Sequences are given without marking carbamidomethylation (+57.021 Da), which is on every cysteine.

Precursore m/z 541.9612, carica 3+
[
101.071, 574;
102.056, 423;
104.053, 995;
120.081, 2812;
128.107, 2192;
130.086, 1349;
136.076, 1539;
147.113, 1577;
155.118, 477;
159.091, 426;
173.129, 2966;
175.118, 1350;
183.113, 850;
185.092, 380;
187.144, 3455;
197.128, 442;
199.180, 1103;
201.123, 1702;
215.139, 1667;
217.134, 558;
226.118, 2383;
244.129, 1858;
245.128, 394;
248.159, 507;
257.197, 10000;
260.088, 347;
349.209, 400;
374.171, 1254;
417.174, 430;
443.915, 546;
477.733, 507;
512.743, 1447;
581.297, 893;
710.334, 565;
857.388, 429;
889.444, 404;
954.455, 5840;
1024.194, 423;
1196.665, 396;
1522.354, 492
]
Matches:
1) VTILDKPFEMTTTK - 99%
Chemical formula: C73H122N16O23S | Calculated mass: 1622.8589 Da | Backbone bonds with an ion: 7 of 13 | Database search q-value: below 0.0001
Ion assignments:
- 102.056: Imm-E
- 104.053: Imm-M
- 120.081: Imm-F
- 130.086: y1-NH3
- 147.113: y1
- 173.129: a2
- 183.113: b2-H2O
- 201.123: b2
- 248.159: y2
- 349.209: y3
- 374.171: int PFE
- 477.733: y8^2
- 581.297: y5
- 710.334: y6
- 954.455: y8

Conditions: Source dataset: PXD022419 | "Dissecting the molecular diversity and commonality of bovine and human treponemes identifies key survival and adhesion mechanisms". Experimental condition: material: cell pellet. Protease: trypsin. Source instrument: Q Exactive.